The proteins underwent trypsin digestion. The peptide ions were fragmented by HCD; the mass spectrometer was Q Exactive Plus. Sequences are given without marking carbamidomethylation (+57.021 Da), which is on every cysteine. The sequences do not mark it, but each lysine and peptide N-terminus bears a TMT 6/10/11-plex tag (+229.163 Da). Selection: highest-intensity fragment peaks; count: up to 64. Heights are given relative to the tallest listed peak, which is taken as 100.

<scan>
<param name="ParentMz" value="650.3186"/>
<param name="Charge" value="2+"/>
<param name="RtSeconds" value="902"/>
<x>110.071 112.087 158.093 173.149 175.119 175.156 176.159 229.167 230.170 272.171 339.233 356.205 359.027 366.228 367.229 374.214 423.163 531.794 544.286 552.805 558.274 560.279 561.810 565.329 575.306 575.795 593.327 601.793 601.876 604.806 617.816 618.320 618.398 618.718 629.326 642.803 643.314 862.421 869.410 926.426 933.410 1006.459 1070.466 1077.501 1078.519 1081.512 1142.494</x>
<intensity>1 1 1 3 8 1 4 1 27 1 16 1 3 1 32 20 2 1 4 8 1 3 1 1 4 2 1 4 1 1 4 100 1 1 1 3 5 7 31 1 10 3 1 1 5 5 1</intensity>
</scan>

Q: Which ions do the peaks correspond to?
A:
175.119  y1
374.214  y3
560.279  y5
933.410  y8
367.229  b1
593.327  b3
926.426  b6
158.093  y1-NH3
356.205  y3-H2O
643.314  y6-CH4SO
869.410  y8-CH4SO
862.421  b6-CH4SO
339.233  a1
565.329  a3
618.320  precursor-CH4SO++
110.071  Imm-H
112.087  Imm-R-NH3
230.170  tag ion

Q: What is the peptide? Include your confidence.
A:
- HPEM(ox)ADQAR (prob. 98%)

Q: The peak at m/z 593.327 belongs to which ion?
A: You are looking at b3 at m/z 593.327, which corresponds to the first 3 residues (HPE), charge 1+.

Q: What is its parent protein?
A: Cytochrome P450 2D11 (Cyp2d11, P24457), residues 347 to 355 (other genes whose proteins hold it: 2).

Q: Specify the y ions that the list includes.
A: y1, y3, y5 and y8.